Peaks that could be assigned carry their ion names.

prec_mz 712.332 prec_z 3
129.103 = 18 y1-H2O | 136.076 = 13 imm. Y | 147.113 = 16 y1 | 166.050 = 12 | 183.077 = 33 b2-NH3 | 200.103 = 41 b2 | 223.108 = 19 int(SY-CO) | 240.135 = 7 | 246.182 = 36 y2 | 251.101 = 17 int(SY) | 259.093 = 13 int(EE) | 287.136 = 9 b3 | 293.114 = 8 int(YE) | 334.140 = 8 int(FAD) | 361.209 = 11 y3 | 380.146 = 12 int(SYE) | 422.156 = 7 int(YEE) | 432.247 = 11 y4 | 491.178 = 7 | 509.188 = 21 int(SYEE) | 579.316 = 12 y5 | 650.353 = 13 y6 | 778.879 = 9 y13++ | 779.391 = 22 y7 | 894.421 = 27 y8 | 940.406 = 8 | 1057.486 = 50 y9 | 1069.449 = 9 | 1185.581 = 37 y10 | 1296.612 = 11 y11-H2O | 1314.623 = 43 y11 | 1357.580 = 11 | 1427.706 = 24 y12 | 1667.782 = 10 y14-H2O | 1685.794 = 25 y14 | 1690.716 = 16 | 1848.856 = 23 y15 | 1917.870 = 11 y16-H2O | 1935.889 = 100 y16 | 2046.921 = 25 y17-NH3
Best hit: AQSYEEIEKYDEAFADVK, secure
Chemical formula: C95H139N21O35; Matched intensity: 91%; Measured neutral mass: 2133.974 Da; Residues whose order the peaks leave open: A1-Q2

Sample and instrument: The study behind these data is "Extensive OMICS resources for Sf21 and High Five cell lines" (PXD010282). Organisms in this study: Spodoptera frugiperda and Trichoplusia ni. The sample: strain: High Five; material: cells; extract: tryptic peptides, high pH reversed-phase prefractionated; method: MaxQuant Andromeda peak list, HCD FTMS. The peptides come from proteins digested with trypsin. Peaks come from MaxQuant's processed lists, in which most multiply charged fragments are given as 1+.